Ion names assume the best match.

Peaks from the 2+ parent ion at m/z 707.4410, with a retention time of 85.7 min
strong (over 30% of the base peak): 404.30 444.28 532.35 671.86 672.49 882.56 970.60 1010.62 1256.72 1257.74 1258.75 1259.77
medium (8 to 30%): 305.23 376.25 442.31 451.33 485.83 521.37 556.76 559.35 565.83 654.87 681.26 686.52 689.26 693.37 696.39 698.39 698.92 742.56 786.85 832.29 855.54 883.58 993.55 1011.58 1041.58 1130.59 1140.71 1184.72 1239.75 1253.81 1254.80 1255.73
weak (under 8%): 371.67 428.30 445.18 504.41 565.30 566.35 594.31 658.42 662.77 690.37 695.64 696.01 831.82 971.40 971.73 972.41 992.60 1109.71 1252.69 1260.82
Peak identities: 444.28: y4+, 559.35: y5+, 672.49: y6+, 882.56: y8+, 1010.62: y9+, 404.30: b1+, 532.35: b2+, 742.56: b4+, 855.54: b5+, 970.60: b6+, 1041.58: b7+, 1140.71: b8+, 1239.75: b9+, 992.60: y9-H2O+, 993.55: y9-NH3+, 376.25: a1+, 504.41: a2+, 698.39: precursor-H2O++, 445.18: y4+ 13C, 883.58: y8+ 13C, 971.40: b6+ 13C, 1011.58: y9+ 13C
ID: [TMTpro]-VQPLLDAVVR, probability 99%
Modified residues: a TMTpro tag on the N-terminus; Monoisotopic mass: 1412.8676 Da; Precursor error: -0.1 ppm; Explained intensity: 49%; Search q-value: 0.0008; Protein: Elongation factor G (fusA, A0ABY3WDV1)

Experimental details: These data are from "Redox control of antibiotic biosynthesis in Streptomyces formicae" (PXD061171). Species of origin: Streptomyces formicae. Experimental condition: material: whole-cell biomass; medium: SFM agar; time: 5 days growth. Protease: trypsin. Instrument used: Orbitrap Eclipse. Fragmentation used: CID. MS2 resolution: low (0.5 m/z tolerance).